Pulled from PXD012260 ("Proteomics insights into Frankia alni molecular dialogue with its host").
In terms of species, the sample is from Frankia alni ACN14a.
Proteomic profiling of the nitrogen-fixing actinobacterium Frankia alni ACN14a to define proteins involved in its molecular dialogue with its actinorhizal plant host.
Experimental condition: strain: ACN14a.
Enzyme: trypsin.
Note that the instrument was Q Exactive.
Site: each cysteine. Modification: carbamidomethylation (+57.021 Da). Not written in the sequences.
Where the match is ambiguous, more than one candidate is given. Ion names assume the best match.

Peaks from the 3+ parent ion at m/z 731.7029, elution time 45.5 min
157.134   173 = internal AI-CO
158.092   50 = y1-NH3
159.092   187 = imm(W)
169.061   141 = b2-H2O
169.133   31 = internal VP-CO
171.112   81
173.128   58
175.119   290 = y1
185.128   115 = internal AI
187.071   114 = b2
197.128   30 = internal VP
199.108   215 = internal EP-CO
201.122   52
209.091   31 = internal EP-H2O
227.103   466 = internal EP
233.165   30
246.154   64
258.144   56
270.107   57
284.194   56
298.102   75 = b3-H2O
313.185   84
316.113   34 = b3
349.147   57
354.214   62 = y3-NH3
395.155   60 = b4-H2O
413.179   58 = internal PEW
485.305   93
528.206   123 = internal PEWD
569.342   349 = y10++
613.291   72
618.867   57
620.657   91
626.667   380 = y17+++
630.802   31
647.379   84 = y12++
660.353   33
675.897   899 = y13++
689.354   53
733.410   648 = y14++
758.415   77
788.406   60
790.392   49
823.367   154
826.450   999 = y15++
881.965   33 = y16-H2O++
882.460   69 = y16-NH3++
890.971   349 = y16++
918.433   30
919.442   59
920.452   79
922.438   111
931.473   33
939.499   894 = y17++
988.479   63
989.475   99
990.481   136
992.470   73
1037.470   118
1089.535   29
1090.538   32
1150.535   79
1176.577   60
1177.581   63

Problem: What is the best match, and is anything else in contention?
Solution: {"EGEPEWDGGVPVRTEAIPVR": "99%"}